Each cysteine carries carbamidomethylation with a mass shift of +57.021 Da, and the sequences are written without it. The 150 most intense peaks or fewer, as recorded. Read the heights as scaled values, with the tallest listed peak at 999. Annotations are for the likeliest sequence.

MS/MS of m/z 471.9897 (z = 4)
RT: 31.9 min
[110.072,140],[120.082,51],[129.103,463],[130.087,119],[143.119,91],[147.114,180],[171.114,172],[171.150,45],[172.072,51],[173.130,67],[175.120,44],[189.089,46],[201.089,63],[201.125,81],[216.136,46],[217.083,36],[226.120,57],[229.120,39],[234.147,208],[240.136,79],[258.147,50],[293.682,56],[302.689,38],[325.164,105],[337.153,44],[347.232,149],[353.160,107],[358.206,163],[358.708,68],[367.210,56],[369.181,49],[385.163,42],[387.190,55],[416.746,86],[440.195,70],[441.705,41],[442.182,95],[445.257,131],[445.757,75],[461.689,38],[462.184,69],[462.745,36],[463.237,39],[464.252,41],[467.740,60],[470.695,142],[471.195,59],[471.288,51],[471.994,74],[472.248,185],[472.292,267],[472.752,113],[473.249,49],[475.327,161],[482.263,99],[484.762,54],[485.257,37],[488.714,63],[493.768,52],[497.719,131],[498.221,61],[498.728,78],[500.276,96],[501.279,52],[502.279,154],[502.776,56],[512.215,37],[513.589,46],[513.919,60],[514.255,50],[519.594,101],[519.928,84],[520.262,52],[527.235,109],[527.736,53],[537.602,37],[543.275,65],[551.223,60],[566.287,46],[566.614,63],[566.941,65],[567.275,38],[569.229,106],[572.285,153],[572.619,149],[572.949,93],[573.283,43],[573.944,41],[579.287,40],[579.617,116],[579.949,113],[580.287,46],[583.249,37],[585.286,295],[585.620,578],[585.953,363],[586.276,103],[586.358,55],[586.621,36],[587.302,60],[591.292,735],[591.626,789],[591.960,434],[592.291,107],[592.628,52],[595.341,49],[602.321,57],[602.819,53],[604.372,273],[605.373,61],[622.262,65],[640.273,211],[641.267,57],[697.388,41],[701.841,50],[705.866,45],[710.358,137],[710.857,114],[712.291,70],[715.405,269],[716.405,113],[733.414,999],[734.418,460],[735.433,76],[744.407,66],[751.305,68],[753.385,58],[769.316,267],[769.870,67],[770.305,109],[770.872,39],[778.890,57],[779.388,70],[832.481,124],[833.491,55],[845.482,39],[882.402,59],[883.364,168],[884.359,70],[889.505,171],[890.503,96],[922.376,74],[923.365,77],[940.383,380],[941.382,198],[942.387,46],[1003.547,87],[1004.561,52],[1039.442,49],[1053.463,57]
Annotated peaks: 1003.547 [y9+], 502.279 [y9++], 602.321 [y11++], 710.358 [y13++], 778.890 [y14++], 519.594 [y14+++], 543.275 [y15+++], 572.285 [y16+++], 591.292 [y17+++], 171.114 [b2+], 258.147 [b3+], 882.402 [b9+], 441.705 [b9++], 201.125 [y2-NH3+], 586.358 [y5-NH3+], 293.682 [y5-NH3++], 715.405 [y6-NH3+], 358.206 [y6-NH3++], 493.768 [y9-NH3++], 701.841 [y13-NH3++], 240.136 [b3-H2O+], 143.119 [a2+], 467.740 [prec-NH3++++], 471.994 [prec++++], 353.160 [internal GSAH], 369.181 [internal EEK-H2O], 387.190 [internal EEK], 110.072 [imm H], 358.708 [y6-NH3++ isotope], 502.776 [y9++ isotope], 519.928 [y14+++ isotope], 520.262 [y14+++ 2nd isotope], 572.619 [y16+++ isotope], 572.949 [y16+++ 2nd isotope], 573.283 [y16+++ 3rd isotope], 591.626 [y17+++ isotope], 591.960 [y17+++ 2nd isotope], 592.291 [y17+++ 3rd isotope], 602.819 [y11++ isotope], 710.857 [y13++ isotope], 716.405 [y6-NH3+ isotope], 779.388 [y14++ isotope]
Top candidate: LGSAHSEAEN(deam)GVEEKKKA [90%]
Formula: C78H129N23O31
Calculated monoisotopic mass: 1883.9225 Da
Precursor mass error: +3.8 ppm
Protein match: GRAM domain-containing protein 2B (GRAMD2B, Q96HH9)
Protein positions: 24-41
Species: Homo sapiens
Stretches of unproven order: S6-E7, A8-E9, N10-A18

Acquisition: The material is from Homo sapiens. For these spectra the fragmentation method was HCD.